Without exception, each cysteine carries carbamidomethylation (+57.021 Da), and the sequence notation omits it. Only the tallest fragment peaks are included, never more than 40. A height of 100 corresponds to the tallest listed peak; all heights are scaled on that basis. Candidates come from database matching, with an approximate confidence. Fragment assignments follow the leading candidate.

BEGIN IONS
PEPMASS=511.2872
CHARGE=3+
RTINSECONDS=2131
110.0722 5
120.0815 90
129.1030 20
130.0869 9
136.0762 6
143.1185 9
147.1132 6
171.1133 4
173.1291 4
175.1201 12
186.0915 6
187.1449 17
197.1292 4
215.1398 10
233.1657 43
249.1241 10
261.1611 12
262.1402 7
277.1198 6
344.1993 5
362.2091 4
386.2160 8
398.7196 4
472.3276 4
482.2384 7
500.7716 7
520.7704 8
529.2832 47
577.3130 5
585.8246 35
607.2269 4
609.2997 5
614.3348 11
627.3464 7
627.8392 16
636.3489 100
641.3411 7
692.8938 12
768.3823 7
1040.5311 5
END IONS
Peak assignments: 175.1201 -> y1, 482.2384 -> y4, 500.7716 -> y8++, 529.2832 -> y9++, 585.8246 -> y10++, 636.3489 -> y11++, 692.8938 -> y12++, 261.1611 -> b2, 362.2091 -> b3, 768.3823 -> y6-NH3, 1040.5311 -> y9-NH3, 520.7704 -> y9-NH3++, 577.3130 -> y10-NH3++, 627.3464 -> y11-H2O++, 627.8392 -> y11-NH3++, 344.1993 -> b3-H2O, 233.1657 -> a2, 143.1185 -> LG-CO internal, 171.1133 -> LG internal, 187.1449 -> LT-CO internal, 197.1292 -> LT-H2O internal, 215.1398 -> LT internal, 120.0815 -> imm F, 136.0762 -> imm Y
Ranked matches:
* FLTLGSKFRYSGR, probability 0.99
Mods: none
Monoisotopic mass: 1530.8307 Da
Matched intensity: 80%
Bonds covered: 7 of 12

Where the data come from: This one is from Homo sapiens. Proteins were digested with trypsin. MS/MS fragmentation: HCD.